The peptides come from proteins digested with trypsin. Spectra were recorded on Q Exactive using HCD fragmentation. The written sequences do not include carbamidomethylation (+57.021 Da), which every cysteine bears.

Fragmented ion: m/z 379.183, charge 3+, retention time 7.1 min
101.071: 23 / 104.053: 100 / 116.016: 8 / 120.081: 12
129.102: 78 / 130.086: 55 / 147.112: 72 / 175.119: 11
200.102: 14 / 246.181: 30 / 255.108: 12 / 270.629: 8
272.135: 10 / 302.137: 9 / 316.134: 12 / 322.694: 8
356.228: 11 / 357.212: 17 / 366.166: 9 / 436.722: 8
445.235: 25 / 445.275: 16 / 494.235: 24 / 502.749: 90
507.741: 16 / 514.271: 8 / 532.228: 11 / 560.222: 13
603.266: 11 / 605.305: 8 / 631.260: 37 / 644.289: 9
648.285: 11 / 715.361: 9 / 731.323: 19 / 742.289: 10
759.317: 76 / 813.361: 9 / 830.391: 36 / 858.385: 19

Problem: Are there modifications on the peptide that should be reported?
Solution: None.

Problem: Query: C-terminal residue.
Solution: K = lysine.

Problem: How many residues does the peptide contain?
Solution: A total of 9 residues.

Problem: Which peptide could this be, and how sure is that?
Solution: MDRQCAQVK
Reliability: high, 99%
Not ruled out: none

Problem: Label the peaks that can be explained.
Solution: y1 +K at 147.112 | y2 +V at 246.181 | y4 +AQ at 445.275 | y5 +C at 605.305 | y7²⁺ +RQ at 445.235 | y8²⁺ +D at 502.749 | y1-H2O at 129.102 | y1-NH3 at 130.086 | y3-H2O at 356.228 | y3-NH3 at 357.212 | y7-NH3²⁺ at 436.722 | y8-NH3²⁺ at 494.235 | AQ internal at 200.102 | DR internal at 272.135 | DRQC internal at 560.222 | imm(Q) at 101.071 | imm(M) at 104.053

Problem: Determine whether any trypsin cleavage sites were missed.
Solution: 1 altogether: after R3.